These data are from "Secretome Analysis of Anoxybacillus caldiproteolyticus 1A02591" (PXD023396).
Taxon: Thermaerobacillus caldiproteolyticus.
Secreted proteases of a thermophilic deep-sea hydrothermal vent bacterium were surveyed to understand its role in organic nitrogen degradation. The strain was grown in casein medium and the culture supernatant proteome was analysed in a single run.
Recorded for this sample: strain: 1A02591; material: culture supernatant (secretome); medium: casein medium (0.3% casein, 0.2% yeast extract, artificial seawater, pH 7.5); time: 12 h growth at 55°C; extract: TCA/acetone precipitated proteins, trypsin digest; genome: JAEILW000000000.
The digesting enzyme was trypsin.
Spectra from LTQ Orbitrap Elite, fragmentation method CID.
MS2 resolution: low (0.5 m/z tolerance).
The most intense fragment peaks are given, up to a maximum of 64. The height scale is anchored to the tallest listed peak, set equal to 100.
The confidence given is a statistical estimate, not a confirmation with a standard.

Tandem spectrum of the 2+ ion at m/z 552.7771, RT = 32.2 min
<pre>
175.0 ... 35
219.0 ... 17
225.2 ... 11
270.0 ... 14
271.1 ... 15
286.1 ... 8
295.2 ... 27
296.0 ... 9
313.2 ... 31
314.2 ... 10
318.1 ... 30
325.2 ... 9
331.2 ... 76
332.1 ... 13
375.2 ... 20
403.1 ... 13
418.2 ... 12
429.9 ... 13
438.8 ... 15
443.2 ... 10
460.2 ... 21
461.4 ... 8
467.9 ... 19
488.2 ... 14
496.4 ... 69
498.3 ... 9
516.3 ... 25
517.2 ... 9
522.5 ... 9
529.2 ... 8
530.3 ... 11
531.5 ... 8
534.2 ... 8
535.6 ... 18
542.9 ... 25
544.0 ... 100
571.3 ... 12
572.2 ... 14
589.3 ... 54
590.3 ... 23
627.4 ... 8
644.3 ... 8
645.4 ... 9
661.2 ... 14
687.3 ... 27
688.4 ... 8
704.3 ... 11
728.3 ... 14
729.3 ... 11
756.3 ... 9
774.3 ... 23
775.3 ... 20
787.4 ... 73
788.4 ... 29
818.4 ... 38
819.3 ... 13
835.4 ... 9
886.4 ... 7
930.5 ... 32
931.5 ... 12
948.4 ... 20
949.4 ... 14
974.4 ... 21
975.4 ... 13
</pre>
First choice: IGVMDEERR
Confidence in the match: near certain, 99%
Close rivals: none
Mass error: +0.3 ppm
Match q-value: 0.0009
From protein: Malate synthase G (glcB, A0A7V9Z887)
Position in protein: 426-434
Species: Thermaerobacillus caldiproteolyticus
Precursor neutral mass: 1103.540 Da
Residues whose order the peaks leave open: none
Fragment ions: 175.0 y1 | 270.0 b3 | 286.1 y4-H2O++ | 295.2 y4++ | 313.2 y2-H2O | 331.2 y2 | 418.2 y6++ | 443.2 y3-NH3 | 460.2 y3 | 461.4 y3 isotope | 467.9 y7++ | 496.4 y8++ | 498.3 b5-H2O | 516.3 b5 | 517.2 b5 isotope | 544.0 p-H2O++ | 571.3 y4-H2O | 572.2 y4-NH3 | 589.3 y4 | 590.3 y4 isotope | 627.4 b6-H2O | 645.4 b6 | 687.3 y5-NH3 | 688.4 y5-NH3 isotope | 704.3 y5 | 756.3 b7-H2O | 774.3 b7 | 835.4 y6 | 930.5 b8 | 931.5 b8 isotope | 974.4 y8-NH3 | 975.4 y8-NH3 isotope